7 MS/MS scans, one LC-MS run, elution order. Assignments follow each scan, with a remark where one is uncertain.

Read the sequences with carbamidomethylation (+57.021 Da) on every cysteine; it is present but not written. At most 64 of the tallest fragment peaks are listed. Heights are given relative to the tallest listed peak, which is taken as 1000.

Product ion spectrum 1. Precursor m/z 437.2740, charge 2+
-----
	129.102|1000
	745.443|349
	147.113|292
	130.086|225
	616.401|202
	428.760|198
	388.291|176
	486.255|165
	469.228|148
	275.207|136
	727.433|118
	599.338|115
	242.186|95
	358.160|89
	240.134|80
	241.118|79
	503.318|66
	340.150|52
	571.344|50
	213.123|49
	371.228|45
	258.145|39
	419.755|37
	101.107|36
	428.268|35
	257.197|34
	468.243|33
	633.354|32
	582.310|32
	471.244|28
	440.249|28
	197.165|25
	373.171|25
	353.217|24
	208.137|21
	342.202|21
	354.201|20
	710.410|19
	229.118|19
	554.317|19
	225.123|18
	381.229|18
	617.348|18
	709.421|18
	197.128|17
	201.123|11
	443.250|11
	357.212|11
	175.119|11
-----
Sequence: KEIDIKK [very strong]
Peak labels:
-----
	129.102|1000 y1-H2O
	745.443|349 y6
	147.113|292 y1
	130.086|225 y1-NH3
	616.401|202 y5
	428.760|198 parent-NH3++
	388.291|176 y3
	486.255|165 b4
	469.228|148 b4-NH3
	275.207|136 y2
	727.433|118 b6
	599.338|115 b5
	242.186|95 internal-IK
	358.160|89 internal-EID
	240.134|80 b2-H2O
	241.118|79 b2-NH3
	503.318|66 y4
	340.150|52 internal-EID-H2O
	571.344|50 a5
	213.123|49 n/a
	371.228|45 b3
	258.145|39 b2
	419.755|37 n/a
	101.107|36 a1
	428.268|35 parent-H2O++
	257.197|34 y2-H2O
	468.243|33 b4-H2O
	633.354|32 n/a
	582.310|32 b5-NH3
	471.244|28 internal-EIDI
	440.249|28 n/a
	197.165|25 n/a
	373.171|25 n/a
	353.217|24 b3-H2O
	208.137|21 n/a
	342.202|21 internal-IDI
	354.201|20 b3-NH3
	710.410|19 b6-NH3
	229.118|19 internal-ID
	554.317|19 n/a
	225.123|18 n/a
	381.229|18 n/a
	617.348|18 n/a
	709.421|18 b6-H2O
	197.128|17 n/a
	201.123|11 internal-ID-CO
	443.250|11 n/a
	357.212|11 internal-DIK
	175.119|11 n/a
-----

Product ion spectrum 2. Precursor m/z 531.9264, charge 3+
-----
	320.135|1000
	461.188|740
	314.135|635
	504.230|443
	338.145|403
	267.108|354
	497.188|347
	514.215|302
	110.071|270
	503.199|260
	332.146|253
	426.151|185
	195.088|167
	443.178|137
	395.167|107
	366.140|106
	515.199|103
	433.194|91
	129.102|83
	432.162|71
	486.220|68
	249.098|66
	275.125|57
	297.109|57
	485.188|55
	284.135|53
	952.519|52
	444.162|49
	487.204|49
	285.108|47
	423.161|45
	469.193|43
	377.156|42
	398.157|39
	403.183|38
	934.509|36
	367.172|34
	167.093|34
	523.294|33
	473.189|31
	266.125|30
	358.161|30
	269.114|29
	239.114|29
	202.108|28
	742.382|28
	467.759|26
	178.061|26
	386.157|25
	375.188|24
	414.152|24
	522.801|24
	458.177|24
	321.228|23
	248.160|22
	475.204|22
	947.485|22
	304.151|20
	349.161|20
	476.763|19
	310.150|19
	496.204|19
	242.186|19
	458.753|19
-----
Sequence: VQCSTASGAEVKGSGR [weak]
Peak labels:
-----
	320.135|1000 n/a
	461.188|740 n/a
	314.135|635 n/a
	504.230|443 n/a
	338.145|403 n/a
	267.108|354 n/a
	497.188|347 n/a
	514.215|302 n/a
	110.071|270 n/a
	503.199|260 n/a
	332.146|253 n/a
	426.151|185 n/a
	195.088|167 n/a
	443.178|137 n/a
	395.167|107 n/a
	366.140|106 n/a
	515.199|103 n/a
	433.194|91 n/a
	129.102|83 n/a
	432.162|71 n/a
	486.220|68 n/a
	249.098|66 n/a
	275.125|57 n/a
	297.109|57 n/a
	485.188|55 n/a
	284.135|53 n/a
	952.519|52 n/a
	444.162|49 n/a
	487.204|49 n/a
	285.108|47 n/a
	423.161|45 n/a
	469.193|43 n/a
	377.156|42 n/a
	398.157|39 n/a
	403.183|38 n/a
	934.509|36 n/a
	367.172|34 n/a
	167.093|34 n/a
	523.294|33 n/a
	473.189|31 n/a
	266.125|30 n/a
	358.161|30 n/a
	269.114|29 n/a
	239.114|29 n/a
	202.108|28 n/a
	742.382|28 n/a
	467.759|26 n/a
	178.061|26 n/a
	386.157|25 n/a
	375.188|24 n/a
	414.152|24 n/a
	522.801|24 n/a
	458.177|24 b4-NH3
	321.228|23 n/a
	248.160|22 n/a
	475.204|22 b4
	947.485|22 y10
	304.151|20 n/a
	349.161|20 n/a
	476.763|19 n/a
	310.150|19 n/a
	496.204|19 n/a
	242.186|19 n/a
	458.753|19 n/a
-----

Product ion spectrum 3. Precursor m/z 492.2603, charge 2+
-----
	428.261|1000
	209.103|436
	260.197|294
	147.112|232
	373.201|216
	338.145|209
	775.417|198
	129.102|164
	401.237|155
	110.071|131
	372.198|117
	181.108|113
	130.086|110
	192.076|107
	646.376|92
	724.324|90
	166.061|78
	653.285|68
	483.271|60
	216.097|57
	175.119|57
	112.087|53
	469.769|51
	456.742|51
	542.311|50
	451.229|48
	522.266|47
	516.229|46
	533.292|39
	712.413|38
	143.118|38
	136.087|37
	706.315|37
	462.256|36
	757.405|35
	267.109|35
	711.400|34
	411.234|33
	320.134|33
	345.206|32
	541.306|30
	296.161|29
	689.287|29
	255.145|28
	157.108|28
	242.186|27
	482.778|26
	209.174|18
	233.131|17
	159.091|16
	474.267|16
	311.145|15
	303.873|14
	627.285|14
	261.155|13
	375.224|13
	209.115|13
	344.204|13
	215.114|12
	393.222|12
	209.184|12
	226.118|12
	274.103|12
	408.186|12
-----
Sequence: AHELASDIK [very strong]
Peak labels:
-----
	428.261|1000 n/a
	209.103|436 b2
	260.197|294 y2
	147.112|232 y1
	373.201|216 n/a
	338.145|209 b3
	775.417|198 y7
	129.102|164 y1-H2O
	401.237|155 n/a
	110.071|131 immonium H
	372.198|117 n/a
	181.108|113 a2
	130.086|110 y1-NH3
	192.076|107 n/a
	646.376|92 y6
	724.324|90 b7
	166.061|78 n/a
	653.285|68 n/a
	483.271|60 n/a
	216.097|57 n/a
	175.119|57 n/a
	112.087|53 n/a
	469.769|51 n/a
	456.742|51 y8++
	542.311|50 n/a
	451.229|48 b4
	522.266|47 b5
	516.229|46 n/a
	533.292|39 y5
	712.413|38 n/a
	143.118|38 n/a
	136.087|37 n/a
	706.315|37 b7-H2O
	462.256|36 y4
	757.405|35 y7-H2O
	267.109|35 internal-HE
	711.400|34 n/a
	411.234|33 n/a
	320.134|33 b3-H2O
	345.206|32 n/a
	541.306|30 n/a
	296.161|29 n/a
	689.287|29 n/a
	255.145|28 n/a
	157.108|28 n/a
	242.186|27 y2-H2O
	482.778|26 n/a
	209.174|18 n/a
	233.131|17 n/a
	159.091|16 n/a
	474.267|16 n/a
	311.145|15 n/a
	303.873|14 n/a
	627.285|14 n/a
	261.155|13 n/a
	375.224|13 y3
	209.115|13 n/a
	344.204|13 n/a
	215.114|12 n/a
	393.222|12 n/a
	209.184|12 n/a
	226.118|12 b4++
	274.103|12 internal-ASD
	408.186|12 n/a
-----

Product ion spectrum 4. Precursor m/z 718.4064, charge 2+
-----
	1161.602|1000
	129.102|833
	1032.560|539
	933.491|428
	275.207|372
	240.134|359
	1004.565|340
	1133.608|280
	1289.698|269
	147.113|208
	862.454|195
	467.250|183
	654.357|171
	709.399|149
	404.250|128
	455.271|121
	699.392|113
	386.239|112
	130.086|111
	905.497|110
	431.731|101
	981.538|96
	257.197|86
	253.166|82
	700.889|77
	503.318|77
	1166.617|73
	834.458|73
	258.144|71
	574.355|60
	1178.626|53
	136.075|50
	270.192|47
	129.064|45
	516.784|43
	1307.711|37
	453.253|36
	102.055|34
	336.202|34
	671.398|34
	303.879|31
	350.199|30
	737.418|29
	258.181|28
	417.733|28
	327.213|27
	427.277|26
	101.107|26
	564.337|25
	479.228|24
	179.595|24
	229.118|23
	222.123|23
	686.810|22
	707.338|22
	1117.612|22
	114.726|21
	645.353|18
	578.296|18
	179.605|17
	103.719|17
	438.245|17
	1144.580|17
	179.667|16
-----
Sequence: LRGQPFYAVEKK [very strong]
Peak labels:
-----
	1161.602|1000 b10
	129.102|833 y1-H2O
	1032.560|539 b9
	933.491|428 b8
	275.207|372 y2
	240.134|359 internal-EK-H2O
	1004.565|340 a9
	1133.608|280 a10
	1289.698|269 b11
	147.113|208 y1
	862.454|195 b7
	467.250|183 b8++
	654.357|171 n/a
	709.399|149 parent-H2O++
	404.250|128 y3
	455.271|121 b4
	699.392|113 b6
	386.239|112 y3-H2O
	130.086|111 y1-NH3
	905.497|110 a8
	431.731|101 b7++
	981.538|96 y8
	257.197|86 y2-H2O
	253.166|82 b2-NH3
	700.889|77 n/a
	503.318|77 y4
	1166.617|73 y10
	834.458|73 a7
	258.144|71 internal-EK
	574.355|60 y5
	1178.626|53 n/a
	136.075|50 immonium Y
	270.192|47 b2
	129.064|45 n/a
	516.784|43 b9++
	1307.711|37 n/a
	453.253|36 n/a
	102.055|34 immonium E
	336.202|34 n/a
	671.398|34 a6
	303.879|31 n/a
	350.199|30 b6++
	737.418|29 y6
	258.181|28 y2-NH3
	417.733|28 n/a
	327.213|27 b3
	427.277|26 a4
	101.107|26 immonium K
	564.337|25 n/a
	479.228|24 internal-PFYA
	179.595|24 n/a
	229.118|23 internal-VE
	222.123|23 n/a
	686.810|22 n/a
	707.338|22 internal-PFYAVE
	1117.612|22 n/a
	114.726|21 n/a
	645.353|18 b11++
	578.296|18 internal-PFYAV
	179.605|17 n/a
	103.719|17 n/a
	438.245|17 b4-NH3
	1144.580|17 b10-NH3
	179.667|16 n/a
-----

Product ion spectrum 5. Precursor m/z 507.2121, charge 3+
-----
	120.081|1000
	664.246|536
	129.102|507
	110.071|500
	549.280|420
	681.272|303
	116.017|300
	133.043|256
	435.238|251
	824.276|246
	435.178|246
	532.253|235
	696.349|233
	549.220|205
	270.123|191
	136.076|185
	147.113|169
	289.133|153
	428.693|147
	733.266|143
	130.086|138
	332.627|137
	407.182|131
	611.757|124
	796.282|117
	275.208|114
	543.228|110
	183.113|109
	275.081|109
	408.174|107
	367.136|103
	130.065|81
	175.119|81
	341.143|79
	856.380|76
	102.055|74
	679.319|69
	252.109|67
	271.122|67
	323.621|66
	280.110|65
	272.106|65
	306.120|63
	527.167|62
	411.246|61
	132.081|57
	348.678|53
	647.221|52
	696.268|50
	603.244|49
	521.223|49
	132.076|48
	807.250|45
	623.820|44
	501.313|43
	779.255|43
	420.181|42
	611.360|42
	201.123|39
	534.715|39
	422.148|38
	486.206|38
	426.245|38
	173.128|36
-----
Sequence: (pyro)-QWHNDCFNCKK [very strong]
Peak labels:
-----
	120.081|1000 immonium F
	664.246|536 b5
	129.102|507 y1-H2O
	110.071|500 immonium H
	549.280|420 y4
	681.272|303 n/a
	116.017|300 n/a
	133.043|256 immonium C(cam)
	435.238|251 y3
	824.276|246 b6
	435.178|246 b3
	532.253|235 y4-NH3
	696.349|233 y5
	549.220|205 b4
	270.123|191 a2
	136.076|185 n/a
	147.113|169 y1
	289.133|153 internal-CK
	428.693|147 y6++
	733.266|143 n/a
	130.086|138 y1-NH3
	332.627|137 b5++
	407.182|131 a3
	611.757|124 y9++
	796.282|117 a6
	275.208|114 y2
	543.228|110 y8++
	183.113|109 n/a
	275.081|109 internal-NC
	408.174|107 y9+++
	367.136|103 internal-HND
	130.065|81 n/a
	175.119|81 n/a
	341.143|79 n/a
	856.380|76 y6
	102.055|74 n/a
	679.319|69 y5-NH3
	252.109|67 internal-HN
	271.122|67 n/a
	323.621|66 b5-H2O++
	280.110|65 b2-H2O
	272.106|65 n/a
	306.120|63 n/a
	527.167|62 internal-HNDC
	411.246|61 n/a
	132.081|57 n/a
	348.678|53 y5++
	647.221|52 b5-NH3
	696.268|50 n/a
	603.244|49 y9-NH3++
	521.223|49 a4
	132.076|48 n/a
	807.250|45 b6-NH3
	623.820|44 n/a
	501.313|43 n/a
	779.255|43 n/a
	420.181|42 y6-NH3++
	611.360|42 n/a
	201.123|39 n/a
	534.715|39 y8-NH3++
	422.148|38 internal-CFN
	486.206|38 y7++
	426.245|38 n/a
	173.128|36 n/a
-----

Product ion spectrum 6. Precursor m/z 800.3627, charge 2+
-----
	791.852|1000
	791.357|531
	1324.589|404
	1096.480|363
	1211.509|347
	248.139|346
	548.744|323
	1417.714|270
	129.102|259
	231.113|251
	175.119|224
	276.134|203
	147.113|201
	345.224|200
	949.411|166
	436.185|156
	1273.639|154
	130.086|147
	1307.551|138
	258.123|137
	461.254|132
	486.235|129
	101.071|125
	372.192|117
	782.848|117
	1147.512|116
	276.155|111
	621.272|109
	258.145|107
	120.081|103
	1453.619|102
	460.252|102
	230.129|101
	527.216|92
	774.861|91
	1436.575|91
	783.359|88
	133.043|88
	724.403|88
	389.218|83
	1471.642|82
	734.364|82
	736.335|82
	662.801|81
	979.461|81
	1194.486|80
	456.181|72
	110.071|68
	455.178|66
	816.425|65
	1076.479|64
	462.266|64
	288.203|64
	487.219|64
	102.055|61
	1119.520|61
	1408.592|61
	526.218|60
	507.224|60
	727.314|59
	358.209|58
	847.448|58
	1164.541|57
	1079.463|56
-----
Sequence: QFLDFGRDNACEK [very strong]
Peak labels:
-----
	791.852|1000 parent-NH3++
	791.357|531 parent-H2O++
	1324.589|404 b11
	1096.480|363 y9
	1211.509|347 y10
	248.139|346 a2
	548.744|323 y9++
	1417.714|270 n/a
	129.102|259 y1-H2O
	231.113|251 n/a
	175.119|224 n/a
	276.134|203 b2
	147.113|201 y1
	345.224|200 n/a
	949.411|166 y8
	436.185|156 y3
	1273.639|154 n/a
	130.086|147 y1-NH3
	1307.551|138 b11-NH3
	258.123|137 b2-H2O
	461.254|132 n/a
	486.235|129 b4-H2O
	101.071|125 a1
	372.192|117 b3-NH3
	782.848|117 n/a
	1147.512|116 b10-NH3
	276.155|111 y2
	621.272|109 y5
	258.145|107 y2-H2O
	120.081|103 immonium F
	1453.619|102 b12
	460.252|102 n/a
	230.129|101 n/a
	527.216|92 n/a
	774.861|91 n/a
	1436.575|91 b12-NH3
	783.359|88 n/a
	133.043|88 immonium C(cam)
	724.403|88 n/a
	389.218|83 b3
	1471.642|82 n/a
	734.364|82 n/a
	736.335|82 y12++
	662.801|81 n/a
	979.461|81 b8
	1194.486|80 y10-NH3
	456.181|72 n/a
	110.071|68 n/a
	455.178|66 n/a
	816.425|65 n/a
	1076.479|64 b9-NH3
	462.266|64 n/a
	288.203|64 n/a
	487.219|64 b4-NH3
	102.055|61 immonium E
	1119.520|61 n/a
	1408.592|61 n/a
	526.218|60 n/a
	507.224|60 y4
	727.314|59 b12++
	358.209|58 n/a
	847.448|58 n/a
	1164.541|57 b10
	1079.463|56 y9-NH3
-----

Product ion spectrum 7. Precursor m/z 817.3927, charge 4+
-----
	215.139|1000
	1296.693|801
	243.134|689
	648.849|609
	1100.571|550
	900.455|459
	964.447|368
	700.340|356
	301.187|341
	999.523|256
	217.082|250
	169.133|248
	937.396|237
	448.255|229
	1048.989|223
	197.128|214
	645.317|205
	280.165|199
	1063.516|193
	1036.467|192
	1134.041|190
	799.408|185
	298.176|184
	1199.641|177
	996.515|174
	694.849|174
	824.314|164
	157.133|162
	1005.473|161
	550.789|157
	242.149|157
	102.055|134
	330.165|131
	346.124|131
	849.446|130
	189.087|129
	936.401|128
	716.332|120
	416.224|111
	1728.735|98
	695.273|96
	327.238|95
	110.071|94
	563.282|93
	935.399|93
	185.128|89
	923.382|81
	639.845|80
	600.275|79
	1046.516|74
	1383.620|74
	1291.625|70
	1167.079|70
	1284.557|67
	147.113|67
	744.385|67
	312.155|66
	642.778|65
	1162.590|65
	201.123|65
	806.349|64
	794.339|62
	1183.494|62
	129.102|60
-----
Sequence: LESEETM(ox)VLEAHDAQGDVPVTVTVHDFPGK [very strong]
Peak labels:
-----
	215.139|1000 a2
	1296.693|801 y12
	243.134|689 b2
	648.849|609 y12++
	1100.571|550 y10
	900.455|459 y8
	964.447|368 n/a
	700.340|356 y6
	301.187|341 y3
	999.523|256 y9
	217.082|250 internal-ES
	169.133|248 internal-VP-CO
	937.396|237 n/a
	448.255|229 y4
	1048.989|223 n/a
	197.128|214 internal-VP
	645.317|205 n/a
	280.165|199 internal-PVT-H2O
	1063.516|193 n/a
	1036.467|192 n/a
	1134.041|190 n/a
	799.408|185 y7
	298.176|184 internal-PVT
	1199.641|177 y11
	996.515|174 n/a
	694.849|174 n/a
	824.314|164 n/a
	157.133|162 n/a
	1005.473|161 n/a
	550.789|157 y10++
	242.149|157 n/a
	102.055|134 immonium E
	330.165|131 b3
	346.124|131 internal-ESE
	849.446|130 n/a
	189.087|129 internal-ES-CO
	936.401|128 b17++
	716.332|120 n/a
	416.224|111 n/a
	1728.735|98 n/a
	695.273|96 n/a
	327.238|95 n/a
	110.071|94 immonium H
	563.282|93 y5
	935.399|93 b8
	185.128|89 n/a
	923.382|81 n/a
	639.845|80 y12-H2O++
	600.275|79 n/a
	1046.516|74 n/a
	1383.620|74 n/a
	1291.625|70 n/a
	1167.079|70 n/a
	1284.557|67 n/a
	147.113|67 y1
	744.385|67 n/a
	312.155|66 b3-H2O
	642.778|65 n/a
	1162.590|65 n/a
	201.123|65 internal-VT
	806.349|64 n/a
	794.339|62 n/a
	1183.494|62 n/a
	129.102|60 y1-H2O
-----
Likely also present: ALGISPFHEHAEVVFTANDSGPR [z=3] - b2 185.128, b3 242.149, y4 416.224, y7 716.332, y9 964.447, y10 1063.516, y11 1162.590, y12 1291.625

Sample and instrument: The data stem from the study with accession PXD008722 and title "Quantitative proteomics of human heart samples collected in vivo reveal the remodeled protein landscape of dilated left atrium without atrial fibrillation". Organism: Homo sapiens. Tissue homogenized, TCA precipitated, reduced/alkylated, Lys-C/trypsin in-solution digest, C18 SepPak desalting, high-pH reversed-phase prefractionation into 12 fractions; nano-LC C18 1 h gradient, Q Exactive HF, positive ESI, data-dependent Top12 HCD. Recorded for this sample: material: right atrium biopsy; clinical group: mitral valve regurgitation; fraction: 12. Digestion protease: trypsin. Fragmentation type: HCD.